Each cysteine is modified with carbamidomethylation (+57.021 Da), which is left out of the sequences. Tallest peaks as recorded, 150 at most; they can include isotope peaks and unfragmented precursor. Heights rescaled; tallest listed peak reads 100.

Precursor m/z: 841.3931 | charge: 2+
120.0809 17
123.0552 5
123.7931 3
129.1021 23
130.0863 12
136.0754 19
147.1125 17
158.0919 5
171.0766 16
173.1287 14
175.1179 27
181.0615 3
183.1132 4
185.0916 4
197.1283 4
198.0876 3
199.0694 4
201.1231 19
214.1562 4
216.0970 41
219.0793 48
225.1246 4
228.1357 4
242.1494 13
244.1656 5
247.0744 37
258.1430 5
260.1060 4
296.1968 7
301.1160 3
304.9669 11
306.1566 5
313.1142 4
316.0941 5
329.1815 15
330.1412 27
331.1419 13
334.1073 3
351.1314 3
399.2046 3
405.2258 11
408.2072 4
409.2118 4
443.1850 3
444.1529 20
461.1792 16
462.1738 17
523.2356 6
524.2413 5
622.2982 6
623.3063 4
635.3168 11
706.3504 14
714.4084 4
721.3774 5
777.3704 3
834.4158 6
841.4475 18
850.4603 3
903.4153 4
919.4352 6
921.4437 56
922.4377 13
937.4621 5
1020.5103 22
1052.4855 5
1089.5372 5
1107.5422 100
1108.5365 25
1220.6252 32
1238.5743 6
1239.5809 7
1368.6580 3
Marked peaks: y10 (1107.5422), y8 (921.4437), a2 (219.0793), int(SQ) (216.0970), b2 (247.0744), y11 (1220.6252), y1 (175.1179), y10 M+1 (1108.5365), y9 (1020.5103), b4-H2O (444.1529), int(IS) (201.1231), int(SQI) (329.1815), int(IS-CO) (173.1287), y6 (706.3504), int(QI) (242.1494), y5 (635.3168), y3 (405.2258), y7 (834.4158), y10-H2O (1089.5372), y2 (306.1566), b3-H2O (316.0941), y1-NH3 (158.0919), int(IS-H2O) (183.1132), int(QI-CO) (214.1562), b3 (334.1073), int(SQ-H2O) (198.0876)
Top hit: DMSQISVSQATEVMR, almost certain, 99%
Modifications: none
Chemical formula: C67H116N20O26S2
Theoretical neutral mass: 1680.7811 Da
Precursor error: -5.6 ppm
Order taken from the database: D1-M2, T11-E12

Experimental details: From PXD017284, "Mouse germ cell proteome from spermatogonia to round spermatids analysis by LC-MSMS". Taxon: Mus musculus. Sample details: material: male germ cells; fraction: fraction 2. Enzyme used for proteolysis: trypsin. Instrument: Q Exactive HF, HCD.